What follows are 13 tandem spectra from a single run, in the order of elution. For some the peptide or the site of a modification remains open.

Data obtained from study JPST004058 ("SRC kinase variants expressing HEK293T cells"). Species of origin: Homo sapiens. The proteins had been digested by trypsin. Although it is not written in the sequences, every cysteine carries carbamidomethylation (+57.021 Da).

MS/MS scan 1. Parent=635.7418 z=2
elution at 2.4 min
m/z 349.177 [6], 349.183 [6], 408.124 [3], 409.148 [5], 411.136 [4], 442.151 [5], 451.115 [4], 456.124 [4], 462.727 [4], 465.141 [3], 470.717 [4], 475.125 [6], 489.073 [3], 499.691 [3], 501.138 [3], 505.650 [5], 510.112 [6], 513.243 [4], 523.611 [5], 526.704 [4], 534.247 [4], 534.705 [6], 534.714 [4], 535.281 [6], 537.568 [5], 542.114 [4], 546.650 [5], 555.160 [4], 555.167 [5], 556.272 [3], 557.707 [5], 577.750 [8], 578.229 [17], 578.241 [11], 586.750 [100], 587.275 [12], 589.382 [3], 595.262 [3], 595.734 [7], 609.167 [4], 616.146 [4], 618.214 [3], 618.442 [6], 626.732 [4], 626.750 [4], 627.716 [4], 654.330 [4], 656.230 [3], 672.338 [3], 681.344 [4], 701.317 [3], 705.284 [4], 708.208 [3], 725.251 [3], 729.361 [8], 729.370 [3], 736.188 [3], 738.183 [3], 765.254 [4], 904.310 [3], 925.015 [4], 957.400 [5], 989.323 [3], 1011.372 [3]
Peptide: DSGS(ph)DGHSVSSR 0.90 or DS(ph)GSDGHSVSSR 0.05
The peaks do not settle the modification site.
Chemical formula: C44H72N17O25P
Organism: Homo sapiens
Precursor neutral mass: 1269.469 Da
Annotated peaks, taking the likeliest candidate: 349.183 y3, 499.691 b11-H3PO4 2+, 534.705 y10 2+, 535.281 y5, 542.114 b5, 578.229 y11 2+, 586.750 precursor-H3PO4 2+, 626.732 precursor-H2O 2+, 654.330 y6-H2O, 672.338 y6, 725.251 b8-H3PO4, 729.361 y7, 736.188 b7, 1011.372 y9

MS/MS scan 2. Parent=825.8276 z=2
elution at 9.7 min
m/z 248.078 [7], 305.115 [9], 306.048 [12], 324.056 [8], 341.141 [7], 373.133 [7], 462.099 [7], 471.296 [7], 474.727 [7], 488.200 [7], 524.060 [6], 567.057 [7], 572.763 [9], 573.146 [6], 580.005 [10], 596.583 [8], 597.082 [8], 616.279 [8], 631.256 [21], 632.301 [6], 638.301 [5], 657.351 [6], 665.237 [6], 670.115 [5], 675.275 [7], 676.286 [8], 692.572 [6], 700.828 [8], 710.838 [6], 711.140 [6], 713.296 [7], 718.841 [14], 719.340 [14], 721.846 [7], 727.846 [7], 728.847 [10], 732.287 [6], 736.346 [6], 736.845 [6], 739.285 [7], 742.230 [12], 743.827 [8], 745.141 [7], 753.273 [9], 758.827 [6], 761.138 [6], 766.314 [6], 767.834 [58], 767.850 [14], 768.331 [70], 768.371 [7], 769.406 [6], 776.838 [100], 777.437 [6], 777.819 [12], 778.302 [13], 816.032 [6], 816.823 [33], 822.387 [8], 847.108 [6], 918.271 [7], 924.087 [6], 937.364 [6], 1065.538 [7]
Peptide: S(ph)SESPSSSPSS(ph)PARK 0.20 or SSES(ph)PSSSPSS(ph)PARK 0.15 or SSESPSS(ph)SPSS(ph)PARK 0.15 or SSESPSSS(ph)PSS(ph)PARK 0.15
The peaks do not settle the modification site.
Precursor neutral mass: 1649.641 Da
Annotated peaks, taking the likeliest candidate: 373.133 b4-H3PO4, 471.296 y4, 638.301 y5, 676.286 int PSS(ph)PAR, 742.230 b7, 776.838 precursor-H3PO4 2+, 816.823 precursor-H2O 2+, 822.387 y7

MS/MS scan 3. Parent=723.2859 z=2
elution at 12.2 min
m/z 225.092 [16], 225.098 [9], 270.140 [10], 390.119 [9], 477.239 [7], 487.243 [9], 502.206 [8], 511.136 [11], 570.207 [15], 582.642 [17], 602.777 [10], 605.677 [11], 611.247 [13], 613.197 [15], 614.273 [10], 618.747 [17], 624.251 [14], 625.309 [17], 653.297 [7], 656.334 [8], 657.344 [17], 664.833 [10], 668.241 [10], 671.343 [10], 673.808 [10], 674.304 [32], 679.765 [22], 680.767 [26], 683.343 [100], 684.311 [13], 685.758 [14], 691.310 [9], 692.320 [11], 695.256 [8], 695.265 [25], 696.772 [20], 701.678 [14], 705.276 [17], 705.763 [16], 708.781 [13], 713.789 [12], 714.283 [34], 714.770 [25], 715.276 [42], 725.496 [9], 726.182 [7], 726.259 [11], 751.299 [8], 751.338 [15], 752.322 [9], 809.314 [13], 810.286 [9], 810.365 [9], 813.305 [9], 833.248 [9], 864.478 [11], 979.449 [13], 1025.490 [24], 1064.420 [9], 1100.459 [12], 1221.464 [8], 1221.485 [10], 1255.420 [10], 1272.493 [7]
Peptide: SHY(ph)NINCNSTR 0.90
Chemical formula: C54H85N20O23PS
Organism: Homo sapiens
Precursor neutral mass: 1444.557 Da
Annotated peaks: 225.098 b2, 477.239 y4, 611.247 y9 2+, 674.304 precursor-H3PO4 2+, 679.765 y10 2+, 695.256 b5, 714.283 precursor-H2O 2+, 714.770 precursor-NH3 2+, 715.276 precursor-NH3 2+ isotope, 1221.464 y9

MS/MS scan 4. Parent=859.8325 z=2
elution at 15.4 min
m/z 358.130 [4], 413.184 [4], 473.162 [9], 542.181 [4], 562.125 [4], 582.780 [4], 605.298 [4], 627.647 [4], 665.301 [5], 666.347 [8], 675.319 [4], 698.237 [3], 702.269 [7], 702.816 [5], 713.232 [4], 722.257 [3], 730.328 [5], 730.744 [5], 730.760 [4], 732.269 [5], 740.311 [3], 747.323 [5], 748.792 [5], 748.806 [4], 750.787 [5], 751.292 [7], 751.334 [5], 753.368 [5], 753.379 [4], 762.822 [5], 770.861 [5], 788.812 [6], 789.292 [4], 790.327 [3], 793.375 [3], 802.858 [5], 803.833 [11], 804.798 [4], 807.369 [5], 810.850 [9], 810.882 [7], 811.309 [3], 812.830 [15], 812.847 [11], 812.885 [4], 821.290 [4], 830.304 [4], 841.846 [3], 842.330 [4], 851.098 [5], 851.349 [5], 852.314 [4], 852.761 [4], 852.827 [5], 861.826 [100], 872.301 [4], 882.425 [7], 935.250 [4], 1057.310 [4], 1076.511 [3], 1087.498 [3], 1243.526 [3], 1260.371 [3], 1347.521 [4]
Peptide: MCS(ph)PSPDATSGTGSQR 0.50 or MCSPS(ph)PDATSGTGSQR 0.35
The peaks do not settle the modification site.
Organism: Homo sapiens
Precursor neutral mass: 1717.650 Da
Annotated peaks, taking the likeliest candidate: 605.298 y6, 665.301 y14-H3PO4 2+, 675.319 y7-NH3, 793.375 y8, 810.850 precursor-H3PO4 2+, 1076.511 y11

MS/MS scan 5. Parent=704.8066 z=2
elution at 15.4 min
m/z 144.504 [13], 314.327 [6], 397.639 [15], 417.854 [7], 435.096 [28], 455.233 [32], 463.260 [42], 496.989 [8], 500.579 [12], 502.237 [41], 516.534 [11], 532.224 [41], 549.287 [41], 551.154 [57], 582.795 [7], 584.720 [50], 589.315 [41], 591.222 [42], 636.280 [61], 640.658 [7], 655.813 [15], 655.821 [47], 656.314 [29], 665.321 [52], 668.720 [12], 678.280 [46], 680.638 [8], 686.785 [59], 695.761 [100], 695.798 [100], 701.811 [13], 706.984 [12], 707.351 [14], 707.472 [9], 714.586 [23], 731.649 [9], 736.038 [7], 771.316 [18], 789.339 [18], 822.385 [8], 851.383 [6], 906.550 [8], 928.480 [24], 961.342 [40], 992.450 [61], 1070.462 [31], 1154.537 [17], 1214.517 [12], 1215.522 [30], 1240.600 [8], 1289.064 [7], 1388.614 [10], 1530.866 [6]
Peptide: HGSGPPSSGGGLY(ph)R 0.90
Chemical formula: C56H86N19O22P
Organism: Homo sapiens
Precursor neutral mass: 1407.599 Da
Annotated peaks: 636.280 y13 2+, 655.813 precursor-H3PO4 2+, 695.798 precursor-H2O 2+, 771.316 y7-H2O, 789.339 y7, 1070.462 y10, 1214.517 y12

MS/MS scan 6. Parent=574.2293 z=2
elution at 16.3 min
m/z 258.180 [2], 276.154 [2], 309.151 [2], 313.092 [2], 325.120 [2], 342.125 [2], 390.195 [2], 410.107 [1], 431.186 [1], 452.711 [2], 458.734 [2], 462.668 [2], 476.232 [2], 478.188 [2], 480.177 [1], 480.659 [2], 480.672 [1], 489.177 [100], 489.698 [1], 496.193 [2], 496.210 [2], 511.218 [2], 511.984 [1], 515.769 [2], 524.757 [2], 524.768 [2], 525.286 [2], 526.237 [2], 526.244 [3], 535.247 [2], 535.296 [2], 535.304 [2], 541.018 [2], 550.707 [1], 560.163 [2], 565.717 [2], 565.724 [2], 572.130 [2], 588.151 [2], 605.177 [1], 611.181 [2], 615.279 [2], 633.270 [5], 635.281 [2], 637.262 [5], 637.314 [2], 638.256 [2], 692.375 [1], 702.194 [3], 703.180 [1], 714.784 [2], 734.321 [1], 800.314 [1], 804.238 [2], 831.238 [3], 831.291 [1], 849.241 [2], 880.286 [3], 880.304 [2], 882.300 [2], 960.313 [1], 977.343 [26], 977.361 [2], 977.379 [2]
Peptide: GLPY(ph)SCNEK 0.99
Chemical formula: C45H71N12O19PS
Organism: Homo sapiens
Precursor neutral mass: 1146.444 Da
Annotated peaks: 276.154 y2, 390.195 y3, 480.177 y7-H2O 2+, 480.659 y7-NH3 2+, 489.177 y7 2+, 565.717 precursor-NH3 2+, 588.151 int PY(ph)SC, 637.262 y5, 702.194 int PY(ph)SCN, 831.238 int PY(ph)SCNE, 880.286 y6, 960.313 y7-NH3, 977.343 y7

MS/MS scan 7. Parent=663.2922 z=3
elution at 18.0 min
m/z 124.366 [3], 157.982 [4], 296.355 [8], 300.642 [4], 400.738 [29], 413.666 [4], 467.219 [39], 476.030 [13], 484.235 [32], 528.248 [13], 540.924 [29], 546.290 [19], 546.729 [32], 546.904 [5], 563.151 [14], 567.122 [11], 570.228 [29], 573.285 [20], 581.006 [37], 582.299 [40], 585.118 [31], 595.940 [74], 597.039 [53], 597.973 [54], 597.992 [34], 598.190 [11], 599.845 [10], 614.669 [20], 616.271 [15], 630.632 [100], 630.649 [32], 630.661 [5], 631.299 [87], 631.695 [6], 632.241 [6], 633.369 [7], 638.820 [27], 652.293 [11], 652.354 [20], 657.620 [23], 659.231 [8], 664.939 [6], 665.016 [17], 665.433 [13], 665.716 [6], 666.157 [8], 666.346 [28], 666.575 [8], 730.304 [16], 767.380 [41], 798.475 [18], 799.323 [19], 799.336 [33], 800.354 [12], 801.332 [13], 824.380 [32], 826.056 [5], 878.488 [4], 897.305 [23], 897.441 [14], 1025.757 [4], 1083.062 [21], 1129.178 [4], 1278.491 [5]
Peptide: SDQRENS(ph)PVQSIRS(ph)PK 0.60 or SDQRENS(ph)PVQS(ph)IRSPK 0.15
The peaks do not settle the modification site.
Precursor neutral mass: 1986.855 Da
Annotated peaks, taking the likeliest candidate: 546.290 y9 2+, 595.940 y14 3+, 616.271 b5, 630.632 precursor-H3PO4 3+, 657.620 precursor-NH3 3+, 730.304 b6, 767.380 y6, 799.336 b7-H3PO4, 897.305 b7

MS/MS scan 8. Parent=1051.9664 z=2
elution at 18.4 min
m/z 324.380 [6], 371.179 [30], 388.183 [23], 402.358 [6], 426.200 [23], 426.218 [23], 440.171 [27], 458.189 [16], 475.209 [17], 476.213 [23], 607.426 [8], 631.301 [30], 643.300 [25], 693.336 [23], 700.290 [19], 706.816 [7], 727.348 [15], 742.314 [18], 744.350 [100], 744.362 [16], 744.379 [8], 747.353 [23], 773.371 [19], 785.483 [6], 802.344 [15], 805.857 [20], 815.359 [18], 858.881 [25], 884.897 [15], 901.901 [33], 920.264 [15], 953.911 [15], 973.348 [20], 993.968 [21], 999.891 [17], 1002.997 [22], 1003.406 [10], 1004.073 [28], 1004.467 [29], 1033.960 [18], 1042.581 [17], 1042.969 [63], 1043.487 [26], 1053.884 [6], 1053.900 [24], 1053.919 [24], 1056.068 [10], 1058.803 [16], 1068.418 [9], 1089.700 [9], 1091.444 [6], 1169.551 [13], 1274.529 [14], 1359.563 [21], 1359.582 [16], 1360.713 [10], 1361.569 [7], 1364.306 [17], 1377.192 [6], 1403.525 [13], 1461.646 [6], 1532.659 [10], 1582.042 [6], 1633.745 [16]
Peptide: SNVSSPATPTASSSSSTT(ph)PTR 0.45 or SNVSSPATPTASSSSS(ph)TTPTR 0.15 or SNVSSPATPTASSSSSTTPT(ph)R 0.10 or SNVSSPATPTASSSSST(ph)TPTR 0.05
The peaks do not settle the modification site.
Precursor neutral mass: 2101.918 Da
Annotated peaks, taking the likeliest candidate: 388.183 b4, 458.189 b5-NH3, 475.209 b5, 631.301 y13-H3PO4 2+, 643.300 b7, 742.314 y6, 744.350 b8, 805.857 y16-H2O 2+, 901.901 y18 2+, 1002.997 precursor-H3PO4 2+, 1003.406 y9, 1042.969 precursor-H2O 2+, 1169.551 b13-H2O, 1359.582 y13, 1532.659 b17-NH3

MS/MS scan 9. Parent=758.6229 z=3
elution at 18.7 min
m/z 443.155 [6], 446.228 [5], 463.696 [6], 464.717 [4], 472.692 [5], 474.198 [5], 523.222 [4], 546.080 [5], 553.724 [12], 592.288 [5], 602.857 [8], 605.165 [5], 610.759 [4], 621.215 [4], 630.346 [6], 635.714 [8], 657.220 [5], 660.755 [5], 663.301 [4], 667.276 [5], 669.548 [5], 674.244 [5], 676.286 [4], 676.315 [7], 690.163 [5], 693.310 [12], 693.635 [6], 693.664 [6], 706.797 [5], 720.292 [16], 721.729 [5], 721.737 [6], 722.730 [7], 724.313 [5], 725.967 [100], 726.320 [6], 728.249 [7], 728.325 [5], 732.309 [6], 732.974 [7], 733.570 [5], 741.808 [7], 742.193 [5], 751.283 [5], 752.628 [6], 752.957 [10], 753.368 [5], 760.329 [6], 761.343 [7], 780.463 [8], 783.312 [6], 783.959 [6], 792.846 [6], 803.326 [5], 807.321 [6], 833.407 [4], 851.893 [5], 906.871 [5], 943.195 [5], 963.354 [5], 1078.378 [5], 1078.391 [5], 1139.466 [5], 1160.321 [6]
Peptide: (pyro)-QRGS(ph)ETGSET(ph)HESDLAPSDK 0.30 or (pyro)-QRGS(ph)ETGS(ph)ETHESDLAPSDK 0.25 or (pyro)-QRGS(ph)ET(ph)GSETHESDLAPSDK 0.10 or (pyro)-QRGSETGS(ph)ET(ph)HESDLAPSDK 0.10
The peaks do not settle the modification site.
Precursor neutral mass: 2272.847 Da
Annotated peaks, taking the likeliest candidate: 446.228 y4, 523.222 b5-H3PO4, 621.215 b5, 630.346 y6, 657.220 b11 2+, 721.737 b12 2+, 725.967 precursor-H3PO4 3+, 752.628 precursor-H2O 3+, 752.957 precursor-NH3 3+, 963.354 b17 2+, 1078.378 b10-H3PO4

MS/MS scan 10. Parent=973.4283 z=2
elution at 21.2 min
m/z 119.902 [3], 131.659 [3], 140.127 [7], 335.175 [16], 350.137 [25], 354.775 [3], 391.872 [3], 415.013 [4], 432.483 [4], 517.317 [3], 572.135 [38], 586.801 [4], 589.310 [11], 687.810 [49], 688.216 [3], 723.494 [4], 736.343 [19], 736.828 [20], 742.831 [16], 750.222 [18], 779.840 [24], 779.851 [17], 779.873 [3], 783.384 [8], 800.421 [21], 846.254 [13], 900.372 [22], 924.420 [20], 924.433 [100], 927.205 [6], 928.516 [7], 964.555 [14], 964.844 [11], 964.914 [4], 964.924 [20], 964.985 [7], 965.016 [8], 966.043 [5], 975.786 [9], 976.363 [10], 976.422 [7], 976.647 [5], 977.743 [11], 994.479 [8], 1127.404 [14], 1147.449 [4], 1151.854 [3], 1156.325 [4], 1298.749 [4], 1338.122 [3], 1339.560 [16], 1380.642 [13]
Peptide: VAYEGSDS(ph)EKGEGAEPLK 0.30 or VAYEGS(ph)DSEKGEGAEPLK 0.15 or VAY(ph)EGSDSEKGEGAEPLK 0.10
The peaks do not settle the modification site.
Precursor neutral mass: 1944.842 Da
Annotated peaks, taking the likeliest candidate: 350.137 int YEG, 783.384 y8-NH3, 800.421 y8, 900.372 b17 2+, 924.433 precursor-H3PO4 2+, 928.516 y9, 964.914 precursor-NH3 2+, 1339.560 y12

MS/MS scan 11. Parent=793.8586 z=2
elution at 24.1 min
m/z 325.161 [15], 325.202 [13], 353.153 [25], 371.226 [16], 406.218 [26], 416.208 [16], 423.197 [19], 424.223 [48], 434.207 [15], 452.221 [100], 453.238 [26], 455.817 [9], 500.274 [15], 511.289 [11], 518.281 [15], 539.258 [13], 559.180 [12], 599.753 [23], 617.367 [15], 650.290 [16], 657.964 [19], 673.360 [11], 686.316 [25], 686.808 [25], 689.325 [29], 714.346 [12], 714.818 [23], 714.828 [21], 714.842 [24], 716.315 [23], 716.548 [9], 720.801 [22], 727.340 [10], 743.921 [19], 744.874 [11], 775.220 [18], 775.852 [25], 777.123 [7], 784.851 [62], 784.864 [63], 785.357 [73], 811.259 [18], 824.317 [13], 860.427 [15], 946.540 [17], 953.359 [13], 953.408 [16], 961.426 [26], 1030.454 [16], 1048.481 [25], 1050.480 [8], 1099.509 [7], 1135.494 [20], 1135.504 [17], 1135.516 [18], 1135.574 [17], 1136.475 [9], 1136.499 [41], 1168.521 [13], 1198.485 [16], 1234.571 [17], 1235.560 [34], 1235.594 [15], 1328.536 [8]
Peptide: GTGHVSSTY(ph)VEELK 0.99
Chemical formula: C65H104N17O27P
Organism: Homo sapiens
Precursor neutral mass: 1585.703 Da
Annotated peaks: 325.161 a4, 353.153 b4, 371.226 y3-H2O, 434.207 b5-H2O, 452.221 b5, 500.274 y4-H2O, 518.281 y4, 539.258 b6, 599.753 b11 2+, 686.316 y11 2+, 714.828 y12 2+, 720.801 b13 2+, 727.340 b8, 744.874 precursor-H3PO4 2+, 784.851 precursor-H2O 2+, 785.357 precursor-NH3 2+, 961.426 y7, 1030.454 y8-H2O, 1048.481 y8, 1135.494 y9, 1198.485 b11, 1234.571 y10

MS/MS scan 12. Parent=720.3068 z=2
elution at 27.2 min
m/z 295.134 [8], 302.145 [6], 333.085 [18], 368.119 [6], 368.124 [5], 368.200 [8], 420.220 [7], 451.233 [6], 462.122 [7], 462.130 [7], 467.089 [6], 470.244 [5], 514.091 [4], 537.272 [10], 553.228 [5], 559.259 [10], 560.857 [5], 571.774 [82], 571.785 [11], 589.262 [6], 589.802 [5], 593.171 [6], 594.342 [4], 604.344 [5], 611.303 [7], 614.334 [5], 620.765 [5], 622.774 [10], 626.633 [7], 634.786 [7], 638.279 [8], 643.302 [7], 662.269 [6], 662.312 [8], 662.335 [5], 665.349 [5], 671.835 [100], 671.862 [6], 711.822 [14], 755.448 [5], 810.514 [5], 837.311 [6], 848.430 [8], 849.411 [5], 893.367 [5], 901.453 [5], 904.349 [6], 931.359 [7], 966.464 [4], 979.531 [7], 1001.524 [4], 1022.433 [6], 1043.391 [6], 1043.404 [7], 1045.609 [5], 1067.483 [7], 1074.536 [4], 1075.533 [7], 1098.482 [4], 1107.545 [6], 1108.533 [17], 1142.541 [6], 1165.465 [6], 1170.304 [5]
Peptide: AAASAHPLQMEAY(ph) 0.90
Chemical formula: C59H91N16O22PS
Precursor neutral mass: 1438.599 Da
Annotated peaks: 333.085 y2, 462.130 y3, 593.171 y4, 931.359 y7, 1107.545 b11

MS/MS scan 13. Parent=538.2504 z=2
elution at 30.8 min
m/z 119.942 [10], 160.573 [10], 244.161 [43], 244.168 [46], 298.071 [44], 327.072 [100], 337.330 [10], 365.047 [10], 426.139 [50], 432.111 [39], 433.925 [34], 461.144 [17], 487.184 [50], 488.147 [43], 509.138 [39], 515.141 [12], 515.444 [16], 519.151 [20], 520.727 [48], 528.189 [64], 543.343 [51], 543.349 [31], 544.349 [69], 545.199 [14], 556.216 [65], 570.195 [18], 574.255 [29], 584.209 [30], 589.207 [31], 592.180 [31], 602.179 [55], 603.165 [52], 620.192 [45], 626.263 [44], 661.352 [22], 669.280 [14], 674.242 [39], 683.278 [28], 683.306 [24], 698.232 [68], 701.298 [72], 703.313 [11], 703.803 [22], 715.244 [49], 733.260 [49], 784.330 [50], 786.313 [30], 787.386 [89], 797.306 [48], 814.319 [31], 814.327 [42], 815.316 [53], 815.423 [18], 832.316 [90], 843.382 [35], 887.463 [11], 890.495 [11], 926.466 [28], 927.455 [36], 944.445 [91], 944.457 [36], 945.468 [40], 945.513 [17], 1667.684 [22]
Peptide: MGTY(ph)SLVPK 0.95
Chemical formula: C45H75N10O16PS
Organism: Homo sapiens
Precursor neutral mass: 1074.486 Da
Annotated peaks: 244.168 y2, 515.141 b4-H2O, 543.349 y5, 715.244 b6-H2O, 733.260 b6, 814.319 b7-H2O, 944.445 y8